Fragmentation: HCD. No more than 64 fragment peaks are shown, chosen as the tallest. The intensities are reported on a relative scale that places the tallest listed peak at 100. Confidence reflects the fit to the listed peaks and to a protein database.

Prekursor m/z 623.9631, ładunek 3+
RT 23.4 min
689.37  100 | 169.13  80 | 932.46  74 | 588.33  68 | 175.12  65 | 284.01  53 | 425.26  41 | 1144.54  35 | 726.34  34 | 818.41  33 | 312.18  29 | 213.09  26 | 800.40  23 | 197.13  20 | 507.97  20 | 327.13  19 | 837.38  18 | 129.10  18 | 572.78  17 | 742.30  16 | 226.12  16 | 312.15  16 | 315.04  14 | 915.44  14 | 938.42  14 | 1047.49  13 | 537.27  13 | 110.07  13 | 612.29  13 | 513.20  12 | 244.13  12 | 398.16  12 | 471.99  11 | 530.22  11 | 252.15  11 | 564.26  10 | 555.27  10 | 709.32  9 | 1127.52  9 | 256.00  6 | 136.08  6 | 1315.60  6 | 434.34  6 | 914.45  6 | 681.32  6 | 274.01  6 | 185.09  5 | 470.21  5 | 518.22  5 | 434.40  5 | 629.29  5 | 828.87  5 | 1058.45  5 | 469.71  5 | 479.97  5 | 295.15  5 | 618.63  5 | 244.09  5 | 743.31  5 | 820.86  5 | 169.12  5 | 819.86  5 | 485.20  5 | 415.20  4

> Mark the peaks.
110.07 is Imm-H, 136.08 is Imm-Y, 169.13 is a2, 175.12 is y1, 185.09 is PD-CO internal, 197.13 is b2, 213.09 is PD internal, 244.09 is NE internal, 244.13 is DK internal, 295.15 is y2-NH3, 312.15 is b3, 327.13 is NPD internal, 415.20 is KDGN internal, 425.26 is y3, 469.71 is b9++, 470.21 is b9++ M+1, 518.22 is b10-NH3++, 537.27 is b5-H2O, 564.26 is y9-NH3++, 572.78 is y9++, 588.33 is y4, 612.29 is b6, 689.37 is y5, 709.32 is b7-NH3, 726.34 is b7, 800.40 is y6-H2O, 818.41 is y6, 828.87 is y14-NH3++, 837.38 is y14++, 914.45 is y7-H2O, 915.44 is y7-NH3, 932.46 is y7, 938.42 is b9, 1047.49 is y8, 1127.52 is y9-NH3, 1144.54 is y9, 1315.60 is y11

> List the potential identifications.
#1 PVDKDGNPDNETYLHR, near certain

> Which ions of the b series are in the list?
b2, b3, b6, b7 and b9.

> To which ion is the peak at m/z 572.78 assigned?
The peak at m/z 572.78 is y9++: the last 9 residues (PDNETYLHR), charge 2+.

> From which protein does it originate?
ATP-dependent RNA helicase DDX19A (DDX19A, Q9NUU7), residues 410 to 425; the same sequence is also encoded elsewhere (other genes: 1).